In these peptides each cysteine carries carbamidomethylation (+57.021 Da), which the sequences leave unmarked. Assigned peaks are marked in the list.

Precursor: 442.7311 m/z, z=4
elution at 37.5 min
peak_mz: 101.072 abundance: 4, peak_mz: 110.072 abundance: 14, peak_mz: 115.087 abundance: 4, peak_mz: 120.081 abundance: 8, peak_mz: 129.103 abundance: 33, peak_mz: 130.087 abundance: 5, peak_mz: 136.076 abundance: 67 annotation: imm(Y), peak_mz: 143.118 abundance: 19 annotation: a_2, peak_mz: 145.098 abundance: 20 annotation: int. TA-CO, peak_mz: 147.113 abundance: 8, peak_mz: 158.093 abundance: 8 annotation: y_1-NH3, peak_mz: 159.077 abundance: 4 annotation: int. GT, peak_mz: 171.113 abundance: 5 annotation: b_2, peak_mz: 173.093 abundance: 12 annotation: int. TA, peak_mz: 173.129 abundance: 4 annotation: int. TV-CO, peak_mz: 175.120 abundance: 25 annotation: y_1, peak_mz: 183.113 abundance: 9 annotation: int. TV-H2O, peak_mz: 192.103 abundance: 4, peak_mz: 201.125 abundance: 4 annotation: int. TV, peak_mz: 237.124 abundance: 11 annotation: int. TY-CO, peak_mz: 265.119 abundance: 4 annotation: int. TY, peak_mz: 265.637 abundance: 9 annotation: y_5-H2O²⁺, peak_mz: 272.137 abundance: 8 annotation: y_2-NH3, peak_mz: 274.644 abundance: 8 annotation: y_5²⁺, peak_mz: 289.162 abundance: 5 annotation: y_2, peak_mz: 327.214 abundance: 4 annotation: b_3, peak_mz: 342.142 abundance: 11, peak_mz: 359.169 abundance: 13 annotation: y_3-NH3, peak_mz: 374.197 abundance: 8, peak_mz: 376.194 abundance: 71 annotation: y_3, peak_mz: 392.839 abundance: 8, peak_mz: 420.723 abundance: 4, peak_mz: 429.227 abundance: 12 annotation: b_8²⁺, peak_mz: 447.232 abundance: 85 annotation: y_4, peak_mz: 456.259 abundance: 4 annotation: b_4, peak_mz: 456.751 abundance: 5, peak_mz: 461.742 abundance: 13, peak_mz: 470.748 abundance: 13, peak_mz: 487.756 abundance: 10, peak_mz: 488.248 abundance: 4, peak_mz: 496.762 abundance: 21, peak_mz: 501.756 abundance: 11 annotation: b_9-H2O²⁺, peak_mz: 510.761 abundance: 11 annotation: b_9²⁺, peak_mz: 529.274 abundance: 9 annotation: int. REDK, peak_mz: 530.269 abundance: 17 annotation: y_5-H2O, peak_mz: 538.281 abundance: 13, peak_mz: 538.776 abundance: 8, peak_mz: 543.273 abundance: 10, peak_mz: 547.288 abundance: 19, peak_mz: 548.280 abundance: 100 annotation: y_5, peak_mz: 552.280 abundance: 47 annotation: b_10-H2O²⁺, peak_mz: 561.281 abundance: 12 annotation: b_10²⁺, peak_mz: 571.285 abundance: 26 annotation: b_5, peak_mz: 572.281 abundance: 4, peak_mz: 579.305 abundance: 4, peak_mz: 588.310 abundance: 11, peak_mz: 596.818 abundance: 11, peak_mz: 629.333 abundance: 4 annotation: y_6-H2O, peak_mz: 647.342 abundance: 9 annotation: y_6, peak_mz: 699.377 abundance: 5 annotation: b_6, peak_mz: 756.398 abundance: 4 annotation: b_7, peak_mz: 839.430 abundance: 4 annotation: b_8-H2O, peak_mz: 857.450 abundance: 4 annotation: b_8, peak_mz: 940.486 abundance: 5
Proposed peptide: AVREDKGTYTVTASNR
Match confidence: very strong
Chemical formula: C73H122N24O27; Monoisotopic mass: 1766.8911 Da; Precursor error: +2.4 ppm; Intensity explained: 72%; Backbone bonds with an ion: 14 of 15; Source protein: Titin (TTN, Q8WZ42); Position in protein: 16394-16409; Organism: Homo sapiens; Precursor neutral mass: 1766.895 Da

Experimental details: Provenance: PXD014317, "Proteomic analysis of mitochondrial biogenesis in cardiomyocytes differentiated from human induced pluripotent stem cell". Species in the dataset: Homo sapiens and Mus musculus. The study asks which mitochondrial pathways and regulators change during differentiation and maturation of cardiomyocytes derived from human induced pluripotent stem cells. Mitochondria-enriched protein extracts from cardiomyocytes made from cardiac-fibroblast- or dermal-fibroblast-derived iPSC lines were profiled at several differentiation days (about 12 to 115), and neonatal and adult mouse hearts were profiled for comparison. Proteins were digested with trypsin. Instrument for these spectra: Q Exactive.